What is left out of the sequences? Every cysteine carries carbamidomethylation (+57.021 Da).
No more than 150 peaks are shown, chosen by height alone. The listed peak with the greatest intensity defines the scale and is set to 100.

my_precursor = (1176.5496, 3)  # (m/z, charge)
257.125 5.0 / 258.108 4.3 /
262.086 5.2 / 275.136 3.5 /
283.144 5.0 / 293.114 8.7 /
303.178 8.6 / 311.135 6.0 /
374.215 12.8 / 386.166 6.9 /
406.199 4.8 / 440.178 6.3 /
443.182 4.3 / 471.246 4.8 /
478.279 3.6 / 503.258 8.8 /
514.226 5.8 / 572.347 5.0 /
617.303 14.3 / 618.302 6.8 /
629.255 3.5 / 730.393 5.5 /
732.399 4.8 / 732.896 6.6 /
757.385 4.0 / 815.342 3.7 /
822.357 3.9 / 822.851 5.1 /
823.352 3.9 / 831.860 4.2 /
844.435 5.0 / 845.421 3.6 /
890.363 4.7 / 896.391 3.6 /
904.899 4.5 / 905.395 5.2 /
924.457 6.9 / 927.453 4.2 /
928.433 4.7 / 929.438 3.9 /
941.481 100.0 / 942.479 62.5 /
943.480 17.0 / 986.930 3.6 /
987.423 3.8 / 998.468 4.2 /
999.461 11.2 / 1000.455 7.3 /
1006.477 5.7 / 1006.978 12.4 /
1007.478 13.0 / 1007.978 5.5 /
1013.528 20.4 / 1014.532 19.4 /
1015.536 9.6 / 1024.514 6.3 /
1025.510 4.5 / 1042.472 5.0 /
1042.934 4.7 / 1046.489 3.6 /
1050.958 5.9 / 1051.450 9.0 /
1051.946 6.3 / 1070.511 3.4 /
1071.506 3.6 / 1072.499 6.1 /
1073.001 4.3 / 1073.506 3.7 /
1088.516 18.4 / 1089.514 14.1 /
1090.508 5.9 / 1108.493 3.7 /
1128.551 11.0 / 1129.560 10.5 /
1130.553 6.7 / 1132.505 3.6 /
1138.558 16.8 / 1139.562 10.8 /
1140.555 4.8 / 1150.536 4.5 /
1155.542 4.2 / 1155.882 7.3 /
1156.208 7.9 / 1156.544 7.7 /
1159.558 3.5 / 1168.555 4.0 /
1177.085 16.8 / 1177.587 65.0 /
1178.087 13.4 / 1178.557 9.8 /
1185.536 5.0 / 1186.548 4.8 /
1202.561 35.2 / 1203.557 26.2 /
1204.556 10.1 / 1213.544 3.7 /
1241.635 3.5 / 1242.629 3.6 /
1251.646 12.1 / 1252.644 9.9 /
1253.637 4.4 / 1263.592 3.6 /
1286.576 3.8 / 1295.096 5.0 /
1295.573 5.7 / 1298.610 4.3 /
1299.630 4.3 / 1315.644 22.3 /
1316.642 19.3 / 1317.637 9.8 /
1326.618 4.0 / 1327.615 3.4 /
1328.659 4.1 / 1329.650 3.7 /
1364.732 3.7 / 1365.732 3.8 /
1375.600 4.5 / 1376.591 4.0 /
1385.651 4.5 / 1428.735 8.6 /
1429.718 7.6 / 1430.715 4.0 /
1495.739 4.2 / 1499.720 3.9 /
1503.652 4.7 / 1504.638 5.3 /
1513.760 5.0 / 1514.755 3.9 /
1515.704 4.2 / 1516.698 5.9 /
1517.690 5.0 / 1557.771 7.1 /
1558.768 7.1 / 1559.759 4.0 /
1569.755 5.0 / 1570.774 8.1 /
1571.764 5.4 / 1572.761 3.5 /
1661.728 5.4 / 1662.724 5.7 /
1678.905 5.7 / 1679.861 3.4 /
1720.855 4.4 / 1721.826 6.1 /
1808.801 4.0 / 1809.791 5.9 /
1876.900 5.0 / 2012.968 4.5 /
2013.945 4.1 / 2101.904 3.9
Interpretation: no confident match
Observed mass: 3526.627 Da

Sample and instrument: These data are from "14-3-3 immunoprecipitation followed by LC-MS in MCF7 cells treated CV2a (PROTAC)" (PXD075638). Sample organism: Homo sapiens. Pan-14-3-3 antibody immunoprecipitation from 1 mg lysate on protein A/G magnetic beads, on-bead trypsin digestion, C18 desalting; nanoLC C18 50 cm, 68 min gradient, Orbitrap Exploris 480, DDA HCD positive mode. Sample conditions: strain: MCF7; material: cells; extract: pan-14-3-3 immunoprecipitation. The proteins had been digested by trypsin. Fragmentation: HCD; instrument: Orbitrap Exploris 480.